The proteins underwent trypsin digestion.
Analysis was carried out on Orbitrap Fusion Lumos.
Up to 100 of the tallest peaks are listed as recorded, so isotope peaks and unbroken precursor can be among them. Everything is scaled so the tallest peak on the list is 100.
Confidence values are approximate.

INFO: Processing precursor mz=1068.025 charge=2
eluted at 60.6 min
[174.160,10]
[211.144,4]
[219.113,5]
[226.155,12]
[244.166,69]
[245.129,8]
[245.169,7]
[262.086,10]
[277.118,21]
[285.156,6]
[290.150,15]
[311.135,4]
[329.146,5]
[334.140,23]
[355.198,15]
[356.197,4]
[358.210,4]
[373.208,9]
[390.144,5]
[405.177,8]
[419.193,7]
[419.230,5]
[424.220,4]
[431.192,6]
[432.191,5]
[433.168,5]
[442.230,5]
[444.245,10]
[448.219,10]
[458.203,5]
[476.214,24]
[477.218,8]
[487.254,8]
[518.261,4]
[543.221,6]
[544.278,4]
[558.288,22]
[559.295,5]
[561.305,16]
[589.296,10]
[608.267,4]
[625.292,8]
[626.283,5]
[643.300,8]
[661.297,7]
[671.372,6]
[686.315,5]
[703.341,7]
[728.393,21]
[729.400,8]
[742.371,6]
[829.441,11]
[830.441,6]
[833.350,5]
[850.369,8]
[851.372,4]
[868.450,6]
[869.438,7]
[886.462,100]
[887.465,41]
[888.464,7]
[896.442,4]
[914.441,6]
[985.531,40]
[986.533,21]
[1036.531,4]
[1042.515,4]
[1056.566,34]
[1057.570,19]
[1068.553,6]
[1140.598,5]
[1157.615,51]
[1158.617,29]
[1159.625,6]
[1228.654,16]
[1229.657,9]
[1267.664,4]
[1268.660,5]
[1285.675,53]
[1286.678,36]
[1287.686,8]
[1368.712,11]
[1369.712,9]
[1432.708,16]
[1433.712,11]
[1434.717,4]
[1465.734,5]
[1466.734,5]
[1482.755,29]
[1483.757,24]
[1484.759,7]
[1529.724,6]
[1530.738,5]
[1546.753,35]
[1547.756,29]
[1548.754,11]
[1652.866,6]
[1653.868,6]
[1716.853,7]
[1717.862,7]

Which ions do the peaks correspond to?
244.166 [y2+], 373.208 [y3+], 444.245 [y4+], 558.288 [y5+], 671.372 [y6+], 728.393 [y7+], 829.441 [y8+], 886.462 [y9+], 985.531 [y10+], 1056.566 [y11+], 1157.615 [y12+], 1228.654 [y13+], 1285.675 [y14+], 1432.708 [y15+], 1546.753 [y16+], 1716.853 [y18+], 290.150 [b3+], 419.193 [b4+], 476.214 [b5+], 589.296 [b6+], 703.341 [b7+], 850.369 [b8+], 226.155 [y2-H2O+], 355.198 [y3-H2O+], 868.450 [y9-H2O+], 869.438 [y9-NH3+], 1140.598 [y12-NH3+], 1267.664 [y14-H2O+], 1368.712 [y15-CH4SO+], 1482.755 [y16-CH4SO+], 1529.724 [y16-NH3+], 1652.866 [y18-CH4SO+], 914.441 [y19-H2O++], 458.203 [b5-H2O+], 686.315 [b7-NH3+], 833.350 [b8-NH3+], 448.219 [a5+], 561.305 [a6+], 219.113 [int AF], 262.086 [int NM(+15.99)], 277.118 [int FE], 285.156 [int GIN], 334.140 [int FEG], 390.144 [int NM(+15.99)GA], 405.177 [int AFEG], 432.191 [int GINM(+15.99)], 245.169 [y2+ isotope], 477.218 [b5+ isotope], 559.295 [y5+ isotope], 729.400 [y7+ isotope], 830.441 [y8+ isotope], 851.372 [b8+ isotope], 887.465 [y9+ isotope], 888.464 [y9+ 2nd isotope], 986.533 [y10+ isotope], 1057.570 [y11+ isotope], 1158.617 [y12+ isotope], 1159.625 [y12+ 2nd isotope], 1229.657 [y13+ isotope], 1268.660 [y14-H2O+ isotope], 1286.678 [y14+ isotope], 1287.686 [y14+ 2nd isotope], 1369.712 [y15-CH4SO+ isotope], 1433.712 [y15+ isotope], 1434.717 [y15+ 2nd isotope], 1483.757 [y16-CH4SO+ isotope], 1484.759 [y16-CH4SO+ 2nd isotope], 1530.738 [y16-NH3+ isotope], 1547.756 [y16+ isotope], 1548.754 [y16+ 2nd isotope], 1653.868 [y18-CH4SO+ isotope], 1717.862 [y18+ isotope]

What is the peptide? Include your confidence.
AAFEGINM(+15.99)GATAVGTGLNAEPK (very high, 99%)

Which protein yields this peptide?
fumarate hydratase (EHI_150390, C4M220), residues 218 to 239.

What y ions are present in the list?
y2, y3, y4, y5, y6, y7, y8, y9, y10, y11, y12, y13, y14, y15, y16 and y18.